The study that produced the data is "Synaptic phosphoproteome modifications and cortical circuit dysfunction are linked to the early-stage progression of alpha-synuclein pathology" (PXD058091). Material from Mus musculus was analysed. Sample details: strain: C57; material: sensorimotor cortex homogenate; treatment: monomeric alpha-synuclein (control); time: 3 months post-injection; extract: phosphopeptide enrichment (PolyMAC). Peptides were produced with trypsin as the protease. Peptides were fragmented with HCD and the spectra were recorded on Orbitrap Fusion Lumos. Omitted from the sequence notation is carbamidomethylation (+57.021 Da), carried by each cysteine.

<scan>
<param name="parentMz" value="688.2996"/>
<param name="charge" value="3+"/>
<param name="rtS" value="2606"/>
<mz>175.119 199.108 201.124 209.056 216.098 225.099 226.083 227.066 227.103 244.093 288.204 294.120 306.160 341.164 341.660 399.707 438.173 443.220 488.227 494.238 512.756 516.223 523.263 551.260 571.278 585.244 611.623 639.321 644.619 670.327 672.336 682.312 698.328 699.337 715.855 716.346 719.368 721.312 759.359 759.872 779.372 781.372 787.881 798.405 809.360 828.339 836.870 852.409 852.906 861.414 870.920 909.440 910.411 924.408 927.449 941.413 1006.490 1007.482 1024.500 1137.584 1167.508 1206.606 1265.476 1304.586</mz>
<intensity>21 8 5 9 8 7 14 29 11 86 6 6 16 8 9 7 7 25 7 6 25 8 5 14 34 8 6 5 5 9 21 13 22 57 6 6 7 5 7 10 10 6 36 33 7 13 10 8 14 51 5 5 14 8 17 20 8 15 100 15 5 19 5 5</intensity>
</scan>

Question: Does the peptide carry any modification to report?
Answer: Yes, the peptide carries phosphorylation on S8.

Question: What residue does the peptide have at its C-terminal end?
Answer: Arginine, written R.

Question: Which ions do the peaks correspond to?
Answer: y1 at 175.12; y2 at 306.16; y3 at 443.22; y4 at 571.28; y5 at 699.34; y6 at 798.41; y6^2+ at 399.71; y7 at 927.45; y8 at 1024.50; y8^2+ at 512.76; y9 at 1137.58; y10 at 1304.59; y14^2+ at 836.87; y15^2+ at 910.41; b2 at 244.09; b11 at 1265.48; y5-NH3 at 682.31; y5-NH3^2+ at 341.66; y6-NH3 at 781.37; y7-H2O at 909.44; y8-H2O at 1006.49; y8-NH3 at 1007.48; y10-H3PO4 at 1206.61; y11-H3PO4^2+ at 672.34; y12-H3PO4^2+ at 715.86; y14-H3PO4^2+ at 787.88; y15-H3PO4^2+ at 861.41; b2-H2O at 226.08; b2-NH3 at 227.07; b9-H3PO4 at 941.41; b11-H3PO4 at 1167.51; a2 at 216.10; PE-CO internal at 199.11; SH internal at 225.10; PE internal at 227.10

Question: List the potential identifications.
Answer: DQFGSSHS(+79.97)LPEVQQHMR
Probability correct: 98%

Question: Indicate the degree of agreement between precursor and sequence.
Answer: Calculated m/z 688.2982 implies an error of +2.0 ppm.

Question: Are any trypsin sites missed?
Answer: Zero.

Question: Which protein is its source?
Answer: Protein piccolo (Pclo, Q9QYX7), residues 4318 to 4334.